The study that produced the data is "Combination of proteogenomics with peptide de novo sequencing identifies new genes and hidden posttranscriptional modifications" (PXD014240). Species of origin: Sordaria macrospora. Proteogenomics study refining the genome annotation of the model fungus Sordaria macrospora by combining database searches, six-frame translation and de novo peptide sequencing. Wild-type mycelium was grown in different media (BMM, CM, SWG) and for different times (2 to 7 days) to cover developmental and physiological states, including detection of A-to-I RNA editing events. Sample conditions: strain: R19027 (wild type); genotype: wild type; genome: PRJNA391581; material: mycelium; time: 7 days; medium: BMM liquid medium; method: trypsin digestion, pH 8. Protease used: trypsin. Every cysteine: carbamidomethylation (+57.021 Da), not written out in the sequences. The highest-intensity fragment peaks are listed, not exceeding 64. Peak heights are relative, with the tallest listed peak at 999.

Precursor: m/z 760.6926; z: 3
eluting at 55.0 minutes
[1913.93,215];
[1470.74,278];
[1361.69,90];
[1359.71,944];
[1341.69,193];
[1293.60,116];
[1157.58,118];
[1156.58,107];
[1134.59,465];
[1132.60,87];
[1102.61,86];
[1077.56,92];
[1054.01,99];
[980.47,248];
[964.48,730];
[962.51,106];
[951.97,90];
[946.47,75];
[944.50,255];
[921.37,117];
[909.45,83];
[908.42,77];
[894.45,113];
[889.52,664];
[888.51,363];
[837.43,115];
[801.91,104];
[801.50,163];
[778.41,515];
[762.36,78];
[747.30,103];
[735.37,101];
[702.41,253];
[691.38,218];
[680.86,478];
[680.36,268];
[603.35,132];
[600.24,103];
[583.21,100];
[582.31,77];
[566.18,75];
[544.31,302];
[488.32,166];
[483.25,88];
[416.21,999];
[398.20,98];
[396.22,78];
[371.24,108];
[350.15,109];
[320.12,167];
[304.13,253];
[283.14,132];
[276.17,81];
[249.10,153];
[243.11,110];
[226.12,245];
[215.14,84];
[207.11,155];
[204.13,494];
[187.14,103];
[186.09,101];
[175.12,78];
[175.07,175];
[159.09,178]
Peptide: SSFGDNANQPQGLWSFKPDGK
Posterior probability: 99%
PTMs: none | Matched intensity: 55% | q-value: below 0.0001 | Organism: Sordaria macrospora
What each peak is: [(416.21, "y4"), (1359.71, "y12"), (964.48, "y8"), (778.41, "y7"), (204.13, "y2"), (1134.59, "y10"), (544.31, "y5"), (1470.74, "y13-NH3"), (680.36, "y12++"), (304.13, "b3-H2O"), (226.12, "int. QP"), (691.38, "y6"), (1341.69, "y12-H2O"), (159.09, "imm. W"), (175.07, "b2"), (320.12, "int. FGD"), (283.14, "int. PQG"), (921.37, "b9"), (243.11, "int. NQ"), (186.09, "int. NA"), (398.20, "y4-H2O"), (276.17, "int. FK"), (396.22, "int. PQGL"), (582.31, "int. PQGLW"), (946.47, "y8-H2O")]